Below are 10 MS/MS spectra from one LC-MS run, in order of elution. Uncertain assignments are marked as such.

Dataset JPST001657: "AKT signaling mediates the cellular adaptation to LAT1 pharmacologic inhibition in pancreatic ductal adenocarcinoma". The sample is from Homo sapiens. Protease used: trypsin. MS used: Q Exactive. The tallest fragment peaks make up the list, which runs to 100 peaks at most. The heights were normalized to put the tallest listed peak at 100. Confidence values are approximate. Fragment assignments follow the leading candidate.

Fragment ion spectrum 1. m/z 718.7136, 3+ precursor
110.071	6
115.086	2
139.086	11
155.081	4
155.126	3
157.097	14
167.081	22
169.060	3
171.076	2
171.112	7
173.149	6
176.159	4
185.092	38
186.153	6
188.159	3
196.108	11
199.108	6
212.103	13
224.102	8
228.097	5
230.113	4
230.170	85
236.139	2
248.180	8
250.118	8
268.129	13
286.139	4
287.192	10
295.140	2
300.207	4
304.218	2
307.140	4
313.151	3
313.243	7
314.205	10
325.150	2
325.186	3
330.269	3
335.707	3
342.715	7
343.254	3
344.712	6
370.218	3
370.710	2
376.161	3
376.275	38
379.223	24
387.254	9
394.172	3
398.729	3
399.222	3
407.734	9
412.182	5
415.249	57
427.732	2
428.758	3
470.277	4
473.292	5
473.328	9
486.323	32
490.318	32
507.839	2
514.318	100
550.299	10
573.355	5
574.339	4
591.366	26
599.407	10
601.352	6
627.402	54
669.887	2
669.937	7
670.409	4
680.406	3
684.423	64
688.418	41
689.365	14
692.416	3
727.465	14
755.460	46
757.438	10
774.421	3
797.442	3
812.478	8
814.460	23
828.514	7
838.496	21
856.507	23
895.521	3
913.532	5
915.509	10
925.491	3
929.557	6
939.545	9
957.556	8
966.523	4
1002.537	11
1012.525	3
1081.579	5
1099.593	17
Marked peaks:
| m/z | ion |
|---|---|
| 376.275 | y1 |
| 490.318 | y2 |
| 591.366 | y3 |
| 688.418 | y4 |
| 344.712 | y4^2 |
| 287.192 | b1 |
| 415.249 | b2 |
| 514.318 | b3 |
| 627.402 | b4 |
| 684.423 | b5 |
| 755.460 | b6 |
| 856.507 | b7 |
| 957.556 | b8 |
| 473.292 | y2-17 |
| 573.355 | y3-18 |
| 574.339 | y3-17 |
| 670.409 | y4-18 |
| 335.707 | y4-18^2 |
| 757.438 | y5-98 |
| 379.223 | y5-98^2 |
| 814.460 | y6-98 |
| 407.734 | y6-98^2 |
| 915.509 | y7-98 |
| 1002.537 | y8-98 |
| 1099.593 | y9-98 |
| 550.299 | y9-98^2 |
| 838.496 | b7-18 |
| 939.545 | b8-18 |
| 387.254 | a2 |
| 486.323 | a3 |
| 599.407 | a4 |
| 727.465 | a6 |
| 828.514 | a7 |
| 929.557 | a8 |
| 157.097 | PS-28 internal |
| 167.081 | PS-18 internal |
| 171.112 | IG internal |
| 185.092 | PS internal |
| 199.108 | TP internal |
| 212.103 | GAT-18 internal |
| 230.113 | GAT internal |
| 268.129 | TPS-18 internal |
| 286.139 | TPS internal |
| 295.140 | PTN-18 internal |
| 313.151 | PTN internal |
| 230.170 | tag ion |
Sequences that fit: {"[TMT6plex]-GQVIGATTPSTGS[Phospho]PTNK[TMT6plex]": "99%"}
Matched intensity: 79%

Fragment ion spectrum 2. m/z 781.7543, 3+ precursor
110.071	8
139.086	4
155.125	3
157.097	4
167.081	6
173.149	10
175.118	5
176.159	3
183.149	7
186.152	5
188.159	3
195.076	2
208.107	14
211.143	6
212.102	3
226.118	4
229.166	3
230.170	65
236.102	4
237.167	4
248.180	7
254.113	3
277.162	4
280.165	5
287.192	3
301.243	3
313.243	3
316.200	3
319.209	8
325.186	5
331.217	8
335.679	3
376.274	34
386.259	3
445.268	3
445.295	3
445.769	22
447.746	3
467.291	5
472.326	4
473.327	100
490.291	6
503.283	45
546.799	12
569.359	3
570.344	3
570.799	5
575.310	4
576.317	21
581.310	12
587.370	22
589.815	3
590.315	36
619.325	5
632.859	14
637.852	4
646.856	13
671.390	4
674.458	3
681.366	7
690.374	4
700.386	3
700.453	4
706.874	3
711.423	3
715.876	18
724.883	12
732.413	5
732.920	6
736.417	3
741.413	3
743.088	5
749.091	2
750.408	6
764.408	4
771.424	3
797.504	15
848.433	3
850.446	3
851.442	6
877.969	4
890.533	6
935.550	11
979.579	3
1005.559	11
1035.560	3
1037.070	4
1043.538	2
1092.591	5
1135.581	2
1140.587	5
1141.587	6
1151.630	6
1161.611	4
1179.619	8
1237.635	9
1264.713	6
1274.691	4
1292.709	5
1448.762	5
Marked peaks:
| m/z | ion |
|---|---|
| 376.274 | y1 |
| 473.327 | y2 |
| 237.167 | y2^2 |
| 587.370 | y3 |
| 700.453 | y4 |
| 797.504 | y5 |
| 674.458 | b2 |
| 890.533 | b4 |
| 445.769 | b4^2 |
| 1005.559 | b5 |
| 503.283 | b5^2 |
| 1092.591 | b6 |
| 546.799 | b6^2 |
| 1179.619 | b7 |
| 590.315 | b7^2 |
| 1292.709 | b8 |
| 646.856 | b8^2 |
| 569.359 | y3-18 |
| 570.344 | y3-17 |
| 1161.611 | b7-18 |
| 581.310 | b7-18^2 |
| 1274.691 | b8-18 |
| 637.852 | b8-18^2 |
| 681.366 | b9-98^2 |
| 1448.762 | b10-98 |
| 724.883 | b10-98^2 |
| 1151.630 | a7 |
| 1264.713 | a8 |
| 749.091 | precursor-98^3 |
| 183.149 | PL-28 internal |
| 211.143 | PL internal |
| 212.102 | NP internal |
| 325.186 | PLN internal |
| 230.170 | tag ion |
Sequences that fit: {"[TMT6plex]-SK[TMT6plex]TDN[Deamidated]SSLS[Phospho]SPLNPK[TMT6plex]": "90%"}
Matched intensity: 60%

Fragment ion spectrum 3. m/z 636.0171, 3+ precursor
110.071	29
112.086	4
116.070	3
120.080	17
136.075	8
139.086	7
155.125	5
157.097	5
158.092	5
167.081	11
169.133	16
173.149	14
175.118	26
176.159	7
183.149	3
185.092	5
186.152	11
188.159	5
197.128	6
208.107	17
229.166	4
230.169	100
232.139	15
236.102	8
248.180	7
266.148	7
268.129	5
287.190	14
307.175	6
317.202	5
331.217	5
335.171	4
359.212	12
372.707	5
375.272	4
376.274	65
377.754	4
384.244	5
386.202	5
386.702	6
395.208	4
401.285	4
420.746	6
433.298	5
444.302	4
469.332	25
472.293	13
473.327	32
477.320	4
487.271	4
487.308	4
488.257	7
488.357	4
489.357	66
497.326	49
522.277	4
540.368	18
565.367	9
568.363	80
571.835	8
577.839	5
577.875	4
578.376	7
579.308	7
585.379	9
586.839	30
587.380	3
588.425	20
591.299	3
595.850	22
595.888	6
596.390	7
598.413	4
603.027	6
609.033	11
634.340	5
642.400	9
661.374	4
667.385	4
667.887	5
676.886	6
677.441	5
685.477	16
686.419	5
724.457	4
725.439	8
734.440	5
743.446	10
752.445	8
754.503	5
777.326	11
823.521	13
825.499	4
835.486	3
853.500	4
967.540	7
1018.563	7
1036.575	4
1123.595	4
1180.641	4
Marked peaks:
| m/z | ion |
|---|---|
| 376.274 | y1 |
| 489.357 | y2 |
| 588.425 | y3 |
| 685.477 | y4 |
| 287.190 | b1 |
| 384.244 | b2 |
| 497.326 | b3 |
| 568.363 | b4 |
| 752.445 | b6 |
| 853.500 | b7 |
| 967.540 | b8 |
| 754.503 | y5-98 |
| 377.754 | y5-98^2 |
| 734.440 | b6-18 |
| 835.486 | b7-18 |
| 1123.595 | b10-98 |
| 469.332 | a3 |
| 540.368 | a4 |
| 724.457 | a6 |
| 825.499 | a7 |
| 230.169 | tag ion |
Sequences that fit: {"[TMT6plex]-GPIAPSTNSS[Phospho]PVLK[TMT6plex]": "95%"}
Matched intensity: 44%

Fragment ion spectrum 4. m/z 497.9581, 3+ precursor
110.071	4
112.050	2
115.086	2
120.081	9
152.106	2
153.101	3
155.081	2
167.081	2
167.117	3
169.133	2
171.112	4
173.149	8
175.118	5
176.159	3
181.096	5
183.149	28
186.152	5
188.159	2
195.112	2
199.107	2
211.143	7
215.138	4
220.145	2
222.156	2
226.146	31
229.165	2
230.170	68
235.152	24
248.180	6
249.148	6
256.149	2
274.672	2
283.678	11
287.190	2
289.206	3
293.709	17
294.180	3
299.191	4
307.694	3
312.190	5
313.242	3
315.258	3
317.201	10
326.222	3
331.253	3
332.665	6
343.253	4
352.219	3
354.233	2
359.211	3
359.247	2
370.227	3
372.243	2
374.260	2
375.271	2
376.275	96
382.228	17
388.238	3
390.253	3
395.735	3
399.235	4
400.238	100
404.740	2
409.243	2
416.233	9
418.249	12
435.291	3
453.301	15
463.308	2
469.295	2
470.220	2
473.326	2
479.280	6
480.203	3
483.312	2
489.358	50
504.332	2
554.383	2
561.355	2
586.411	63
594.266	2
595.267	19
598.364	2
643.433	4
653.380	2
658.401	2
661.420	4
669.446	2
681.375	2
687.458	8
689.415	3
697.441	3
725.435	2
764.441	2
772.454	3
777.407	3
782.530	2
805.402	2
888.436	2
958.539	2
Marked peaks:
| m/z | ion |
|---|---|
| 376.275 | y1 |
| 489.358 | y2 |
| 586.411 | y3 |
| 293.709 | y3^2 |
| 687.458 | y4 |
| 317.201 | b1 |
| 595.267 | b3 |
| 805.402 | b5 |
| 359.247 | y1-17 |
| 669.446 | y4-18 |
| 782.530 | y5-18 |
| 400.238 | b2-98 |
| 480.203 | b2-18 |
| 888.436 | b6-18 |
| 289.206 | a1 |
| 470.220 | a2 |
| 777.407 | a5 |
| 167.117 | PP-28 internal |
| 171.112 | TP-28 internal |
| 181.096 | TP-18 internal |
| 183.149 | PL-28 internal |
| 195.112 | PP internal |
| 199.107 | TP internal |
| 211.143 | PL internal |
| 215.138 | LT internal |
| 294.180 | PLT-18 internal |
| 312.190 | PLT internal |
| 409.243 | PPLT internal |
| 230.170 | tag ion |
Sequences that fit: {"[TMT6plex]-ST[Phospho]PPLTPIK[TMT6plex]": "98%"}
Matched intensity: 63%

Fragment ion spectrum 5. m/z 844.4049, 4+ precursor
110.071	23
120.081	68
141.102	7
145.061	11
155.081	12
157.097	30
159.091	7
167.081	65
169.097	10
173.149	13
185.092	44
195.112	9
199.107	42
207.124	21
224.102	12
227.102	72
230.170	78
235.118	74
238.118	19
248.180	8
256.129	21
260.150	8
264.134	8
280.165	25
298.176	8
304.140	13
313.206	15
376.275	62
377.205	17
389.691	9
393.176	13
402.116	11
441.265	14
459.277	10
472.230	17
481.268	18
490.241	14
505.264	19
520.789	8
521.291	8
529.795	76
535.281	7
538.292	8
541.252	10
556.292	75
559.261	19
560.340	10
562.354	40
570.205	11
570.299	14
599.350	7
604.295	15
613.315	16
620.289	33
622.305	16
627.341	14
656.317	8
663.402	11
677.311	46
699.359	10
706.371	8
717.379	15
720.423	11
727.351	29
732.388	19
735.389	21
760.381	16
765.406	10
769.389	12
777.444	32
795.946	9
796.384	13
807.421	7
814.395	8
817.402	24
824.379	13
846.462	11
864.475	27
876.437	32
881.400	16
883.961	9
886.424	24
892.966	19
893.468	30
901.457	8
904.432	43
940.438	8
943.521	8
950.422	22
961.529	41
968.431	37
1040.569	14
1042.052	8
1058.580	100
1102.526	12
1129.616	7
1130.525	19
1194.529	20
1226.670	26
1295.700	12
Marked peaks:
| m/z | ion |
|---|---|
| 376.275 | y1 |
| 562.354 | y2 |
| 663.402 | y3 |
| 720.423 | y4 |
| 777.444 | y5 |
| 864.475 | y6 |
| 961.529 | y7 |
| 481.268 | y7^2 |
| 1058.580 | y8 |
| 529.795 | y8^2 |
| 1129.616 | y9 |
| 1226.670 | y10 |
| 814.395 | y13^2 |
| 377.205 | b1 |
| 505.264 | b2 |
| 620.289 | b3 |
| 677.311 | b4 |
| 824.379 | b5 |
| 881.400 | b6 |
| 968.431 | b7 |
| 1194.529 | b9 |
| 846.462 | y6-18 |
| 943.521 | y7-18 |
| 1040.569 | y8-18 |
| 520.789 | y8-18^2 |
| 1295.700 | y11-98 |
| 765.406 | y13-98^2 |
| 892.966 | y16-98^2 |
| 441.265 | b2-64 |
| 556.292 | b3-64 |
| 613.315 | b4-64 |
| 760.381 | b5-64 |
| 817.402 | b6-64 |
| 904.432 | b7-64 |
| 950.422 | b7-18 |
| 1130.525 | b9-64 |
| 796.384 | a5 |
| 940.438 | a7 |
| 141.102 | PA-28 internal |
| 145.061 | GS internal |
| 155.081 | PG internal |
| 157.097 | SP-28 internal |
| 167.081 | SP-18 internal |
| 169.097 | PA internal |
| 185.092 | SP internal |
| 195.112 | PP internal |
| 199.107 | TP internal |
| 207.124 | PH-28 internal |
| 227.102 | PE internal |
| 235.118 | PH internal |
| 238.118 | PGT-18 internal |
| 256.129 | PGT internal |
| 280.165 | PSL-18 internal |
| 298.176 | PSL internal |
| 402.116 | PHS[Phospho] internal |
| 490.241 | PGTPH internal |
| 570.205 | PHS[Phospho]PA internal |
| 110.071 | imm H |
| 120.081 | imm F |
| 159.091 | imm W |
| 230.170 | tag ion |
| 521.291 | y8-18^2 iso1 |
| 893.468 | y16-98^2 iso1 |
Sequences that fit: {"[TMT6plex]-M[Oxidation]QN[Deamidated]GFGSPEPSLPGTPHS[Phospho]PAPPSGGTWK[TMT6plex] selected as M+1": "90%"}
Matched intensity: 78%

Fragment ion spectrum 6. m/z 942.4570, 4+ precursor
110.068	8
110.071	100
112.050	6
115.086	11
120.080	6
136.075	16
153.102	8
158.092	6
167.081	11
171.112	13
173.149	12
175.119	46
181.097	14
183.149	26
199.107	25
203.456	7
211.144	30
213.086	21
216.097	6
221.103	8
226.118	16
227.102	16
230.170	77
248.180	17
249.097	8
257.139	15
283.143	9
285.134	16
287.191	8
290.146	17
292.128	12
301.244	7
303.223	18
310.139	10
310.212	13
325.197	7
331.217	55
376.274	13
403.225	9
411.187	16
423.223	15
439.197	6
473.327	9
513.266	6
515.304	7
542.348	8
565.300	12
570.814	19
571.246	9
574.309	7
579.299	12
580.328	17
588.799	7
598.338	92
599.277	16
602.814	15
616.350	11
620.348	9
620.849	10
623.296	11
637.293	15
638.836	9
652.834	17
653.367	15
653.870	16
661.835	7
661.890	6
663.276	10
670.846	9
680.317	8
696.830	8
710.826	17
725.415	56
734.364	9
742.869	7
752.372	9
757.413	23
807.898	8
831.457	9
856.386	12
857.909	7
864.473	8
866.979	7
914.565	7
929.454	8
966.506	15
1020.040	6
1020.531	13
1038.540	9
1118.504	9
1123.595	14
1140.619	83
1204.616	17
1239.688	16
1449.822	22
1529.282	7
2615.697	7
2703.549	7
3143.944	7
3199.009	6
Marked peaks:
| m/z | ion |
|---|---|
| 175.119 | y1 |
| 290.146 | y2 |
| 663.276 | y5 |
| 1020.531 | y6 |
| 1204.616 | y8 |
| 602.814 | y8^2 |
| 757.413 | y11^2 |
| 331.217 | b1 |
| 515.304 | b3 |
| 616.350 | b4 |
| 637.293 | b9^2 |
| 710.826 | b10^2 |
| 856.386 | b12^2 |
| 158.092 | y1-17 |
| 599.277 | y5-64 |
| 1140.619 | y8-64 |
| 570.814 | y8-64^2 |
| 1239.688 | y9-64 |
| 1449.822 | y11-64 |
| 725.415 | y11-64^2 |
| 598.338 | b4-18 |
| 1038.540 | b8-98 |
| 1118.504 | b8-18 |
| 661.835 | b10-98^2 |
| 303.223 | a1 |
| 310.139 | PDP internal |
| 310.212 | PLV internal |
| 411.187 | PTPD internal |
| 423.223 | PDPL internal |
| 439.197 | FYQ internal |
| 542.348 | PSK[TMT6plex] internal |
| 110.071 | imm H |
| 120.080 | imm F |
| 136.075 | imm Y |
| 230.170 | tag ion |
Sequences that fit: {"[TMT6plex]-TPSTPQS[Phospho]QHFYQMPTPDPLVPSK[TMT6plex]PM[Oxidation]EDR selected as M+1": "60%", "[TMT6plex]-TPST[Phospho]PQSQHFYQMPTPDPLVPSK[TMT6plex]PM[Oxidation]EDR selected as M+1": "25%"}

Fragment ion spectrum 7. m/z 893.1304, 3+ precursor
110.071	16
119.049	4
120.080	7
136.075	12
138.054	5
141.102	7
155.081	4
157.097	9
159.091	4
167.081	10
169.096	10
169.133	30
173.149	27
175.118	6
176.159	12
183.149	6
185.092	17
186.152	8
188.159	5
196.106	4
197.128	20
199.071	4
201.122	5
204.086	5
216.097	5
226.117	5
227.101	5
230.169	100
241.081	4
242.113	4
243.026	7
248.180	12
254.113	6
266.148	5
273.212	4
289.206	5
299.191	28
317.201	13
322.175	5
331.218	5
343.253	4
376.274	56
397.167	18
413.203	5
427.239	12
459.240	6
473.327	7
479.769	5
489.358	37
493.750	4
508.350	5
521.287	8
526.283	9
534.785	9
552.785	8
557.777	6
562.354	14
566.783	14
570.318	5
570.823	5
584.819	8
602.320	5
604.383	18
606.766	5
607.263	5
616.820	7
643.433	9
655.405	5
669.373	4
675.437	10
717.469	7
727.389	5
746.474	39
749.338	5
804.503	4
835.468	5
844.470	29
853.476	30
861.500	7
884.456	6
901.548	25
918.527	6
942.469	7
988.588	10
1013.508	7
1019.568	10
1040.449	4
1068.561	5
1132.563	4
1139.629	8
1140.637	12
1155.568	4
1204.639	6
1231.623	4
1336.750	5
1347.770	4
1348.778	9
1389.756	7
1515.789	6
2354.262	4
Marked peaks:
| m/z | ion |
|---|---|
| 376.274 | y1 |
| 489.358 | y2 |
| 604.383 | y3 |
| 717.469 | y4 |
| 804.503 | y5 |
| 901.548 | y6 |
| 988.588 | y7 |
| 1347.770 | y10 |
| 655.405 | b4-98 |
| 459.240 | b6-98^2 |
| 1132.563 | b8-98 |
| 566.783 | b8-98^2 |
| 606.766 | b8-18^2 |
| 607.263 | b8-17^2 |
| 1231.623 | b9-98 |
| 413.203 | PSID internal |
| 526.283 | PSIDL internal |
| 136.075 | imm Y |
| 230.169 | tag ion |
| 1348.778 | y10 iso1 |
Sequences that fit: {"[TMT6plex]-RSLS[Phospho]M[Oxidation]DSQVPVYSPSIDLK[TMT6plex] selected as M+1": "55%", "[TMT6plex]-RS[Phospho]LSM[Oxidation]DSQVPVYSPSIDLK[TMT6plex] selected as M+1": "30%", "[TMT6plex]-RSLSM[Oxidation]DS[Phospho]QVPVYSPSIDLK[TMT6plex] selected as M+1": "10%"}

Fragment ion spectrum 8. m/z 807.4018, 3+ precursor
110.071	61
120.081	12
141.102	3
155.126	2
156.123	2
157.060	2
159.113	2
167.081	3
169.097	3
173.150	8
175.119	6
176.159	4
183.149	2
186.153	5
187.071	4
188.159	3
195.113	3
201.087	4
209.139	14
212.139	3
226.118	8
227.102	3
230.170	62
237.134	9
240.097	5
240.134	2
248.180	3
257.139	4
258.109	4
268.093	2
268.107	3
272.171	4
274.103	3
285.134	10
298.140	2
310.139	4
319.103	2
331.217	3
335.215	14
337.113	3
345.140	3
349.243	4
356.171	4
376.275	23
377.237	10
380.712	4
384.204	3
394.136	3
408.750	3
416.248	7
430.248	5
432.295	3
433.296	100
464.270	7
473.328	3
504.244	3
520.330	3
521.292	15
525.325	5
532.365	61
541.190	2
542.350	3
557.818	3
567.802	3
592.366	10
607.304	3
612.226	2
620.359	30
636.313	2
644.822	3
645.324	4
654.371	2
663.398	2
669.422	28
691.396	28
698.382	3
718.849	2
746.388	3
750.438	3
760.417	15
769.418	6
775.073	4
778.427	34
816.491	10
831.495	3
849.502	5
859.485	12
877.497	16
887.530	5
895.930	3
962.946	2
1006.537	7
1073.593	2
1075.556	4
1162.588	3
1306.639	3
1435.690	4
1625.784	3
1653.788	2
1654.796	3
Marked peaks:
| m/z | ion |
|---|---|
| 376.275 | y1 |
| 433.296 | y2 |
| 532.365 | y3 |
| 669.422 | y4 |
| 335.215 | y4^2 |
| 816.491 | y5 |
| 408.750 | y5^2 |
| 887.530 | y6 |
| 1073.593 | y8 |
| 377.237 | b1 |
| 464.270 | b2 |
| 521.292 | b3 |
| 620.359 | b4 |
| 691.396 | b5 |
| 778.427 | b6 |
| 877.497 | b7 |
| 1006.537 | b8 |
| 760.417 | b6-18 |
| 859.485 | b7-18 |
| 1075.556 | b9-98 |
| 1162.588 | b10-98 |
| 1306.639 | b12-98 |
| 1435.690 | b13-98 |
| 1653.788 | b15-98 |
| 895.930 | b16-98^2 |
| 349.243 | a1 |
| 592.366 | a4 |
| 663.398 | a5 |
| 750.438 | a6 |
| 849.502 | a7 |
| 187.071 | GE internal |
| 201.087 | EA internal |
| 209.139 | HV-28 internal |
| 237.134 | HV internal |
| 240.097 | GEA-18 internal |
| 257.139 | FH-28 internal |
| 258.109 | GEA internal |
| 274.103 | SGE internal |
| 285.134 | FH internal |
| 345.140 | SGEA internal |
| 356.171 | AFH internal |
| 384.204 | FHV internal |
| 110.071 | imm H |
| 120.081 | imm F |
| 230.170 | tag ion |
| 1654.796 | b15-98 iso1 |
Sequences that fit: {"[TMT6plex]-FSGVASVES[Phospho]SSGEAFHVGK[TMT6plex]": "70%", "[TMT6plex]-FSGVASVESSS[Phospho]GEAFHVGK[TMT6plex]": "15%", "[TMT6plex]-FSGVASVESS[Phospho]SGEAFHVGK[TMT6plex]": "10%"}

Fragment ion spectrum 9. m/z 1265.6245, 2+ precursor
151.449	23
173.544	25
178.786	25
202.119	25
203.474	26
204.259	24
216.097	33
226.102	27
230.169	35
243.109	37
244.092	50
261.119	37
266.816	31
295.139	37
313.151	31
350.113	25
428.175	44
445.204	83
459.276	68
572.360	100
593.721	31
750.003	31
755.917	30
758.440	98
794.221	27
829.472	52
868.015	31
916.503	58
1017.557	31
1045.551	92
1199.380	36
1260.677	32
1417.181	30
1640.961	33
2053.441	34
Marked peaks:
| m/z | ion |
|---|---|
| 261.119 | y2 |
| 445.204 | y4 |
| 459.276 | b2 |
| 572.360 | b3 |
| 758.440 | b4 |
| 829.472 | b5 |
| 916.503 | b6 |
| 1045.551 | b7 |
| 243.109 | y2-18 |
| 244.092 | y2-17 |
| 428.175 | y4-17 |
| 1017.557 | a7 |
| 216.097 | SQ internal |
| 295.139 | PSQ-18 internal |
| 313.151 | PSQ internal |
| 230.169 | tag ion |
Sequences that fit: {"[TMT6plex]-TQLWASEPGT[Phospho]PPLPTSLPSQN": "65%", "[TMT6plex]-TQLWASEPGTPPLPTS[Phospho]LPSQN": "10%", "[TMT6plex]-TQLWASEPGTPPLPT[Phospho]SLPSQN": "10%"}

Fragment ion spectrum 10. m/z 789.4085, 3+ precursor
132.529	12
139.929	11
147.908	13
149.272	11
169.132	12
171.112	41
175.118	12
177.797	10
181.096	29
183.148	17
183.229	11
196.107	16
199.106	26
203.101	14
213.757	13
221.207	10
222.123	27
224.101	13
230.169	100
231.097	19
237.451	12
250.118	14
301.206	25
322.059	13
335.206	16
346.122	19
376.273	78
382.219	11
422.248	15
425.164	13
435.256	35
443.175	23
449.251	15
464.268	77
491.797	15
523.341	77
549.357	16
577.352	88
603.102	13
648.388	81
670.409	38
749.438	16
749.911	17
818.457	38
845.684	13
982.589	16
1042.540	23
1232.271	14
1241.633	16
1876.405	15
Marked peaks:
| m/z | ion |
|---|---|
| 376.273 | y1 |
| 523.341 | y2 |
| 670.409 | y3 |
| 1042.540 | y6 |
| 301.206 | b1 |
| 464.268 | b2 |
| 577.352 | b3 |
| 648.388 | b4 |
| 749.438 | b5 |
| 818.457 | b6-98 |
| 549.357 | a3 |
| 171.112 | PT-28 internal |
| 181.096 | PT-18 internal |
| 199.106 | PT internal |
| 203.101 | TE-28 internal |
| 231.097 | TE internal |
| 346.122 | TED internal |
| 443.175 | PTED internal |
| 230.169 | tag ion |
Sequences that fit: {"[TMT6plex]-AYLATS[Phospho]PIPTEDQFFK[TMT6plex]": "95%"}
Matched intensity: 65%